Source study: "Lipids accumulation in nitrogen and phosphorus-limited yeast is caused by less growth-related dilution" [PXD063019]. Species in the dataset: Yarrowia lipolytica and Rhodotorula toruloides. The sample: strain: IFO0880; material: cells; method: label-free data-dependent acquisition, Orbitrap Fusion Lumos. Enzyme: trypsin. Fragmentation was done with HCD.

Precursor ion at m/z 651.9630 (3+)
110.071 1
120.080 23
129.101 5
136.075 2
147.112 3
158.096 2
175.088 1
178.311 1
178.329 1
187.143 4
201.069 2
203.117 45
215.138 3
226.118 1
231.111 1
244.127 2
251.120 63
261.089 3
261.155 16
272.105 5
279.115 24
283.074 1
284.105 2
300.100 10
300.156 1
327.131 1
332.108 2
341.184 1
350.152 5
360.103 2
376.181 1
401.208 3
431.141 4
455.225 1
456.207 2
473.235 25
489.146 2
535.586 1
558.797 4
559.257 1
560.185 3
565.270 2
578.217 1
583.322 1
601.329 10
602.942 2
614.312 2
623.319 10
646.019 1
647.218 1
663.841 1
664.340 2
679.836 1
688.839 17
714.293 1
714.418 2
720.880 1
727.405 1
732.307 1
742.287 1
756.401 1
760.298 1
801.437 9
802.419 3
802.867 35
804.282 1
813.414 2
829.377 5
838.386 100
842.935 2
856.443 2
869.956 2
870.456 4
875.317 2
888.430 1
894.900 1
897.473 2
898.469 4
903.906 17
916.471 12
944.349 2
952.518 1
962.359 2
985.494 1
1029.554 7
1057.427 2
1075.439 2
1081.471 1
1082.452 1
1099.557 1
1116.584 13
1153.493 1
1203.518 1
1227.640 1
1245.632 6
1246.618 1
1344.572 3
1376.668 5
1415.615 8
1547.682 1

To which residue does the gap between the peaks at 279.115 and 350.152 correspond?
The distance between the peaks is 71.037, which fits the residue mass of alanine (A), 71.037.

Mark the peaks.
838.386 [y14(2+)], 251.120 [a2], 802.867 [y13(2+)], 473.235 [y4], 279.115 [b2], 120.080 [imm. F], 688.839 [y12(2+)], 903.906 [y15(2+)], 261.155 [y2], 1116.584 [y10], 916.471 [y8], 300.100 [int AC(+125.05)], 601.329 [y5], 623.319 [y11(2+)], 801.437 [y7], 1029.554 [y9], 1245.632 [y11], 272.105 [int AC(+125.05)-28], 350.152 [b3], 1376.668 [y12], 129.101 [y1-18], 829.377 [y14-18(2+)], 558.797 [y10(2+)], 431.141 [int MAC(+125.05)], 898.469 [y8-18], 147.112 [y1], 560.185 [int AC(+125.05)ME], 261.089 [int ME], 456.207 [y4-17], 332.108 [int C(+125.05)M-28], 714.418 [y6], 489.146 [int C(+125.05)ME], 602.942 [y15(3+)], 360.103 [int C(+125.05)M], 614.312 [y11-18(2+)], 244.127 [y2-17], 455.225 [y4-18], 1099.557 [y10-17], 559.257 [y14(3+)], 341.184 [int KPD], 583.322 [y5-18], 327.131 [int PDN], 894.900 [y15-18(2+)], 679.836 [y12-18(2+)], 376.181 [y3]

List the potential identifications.
FMAC(+125.05)MESLDSIKPDNK
Reliability: firm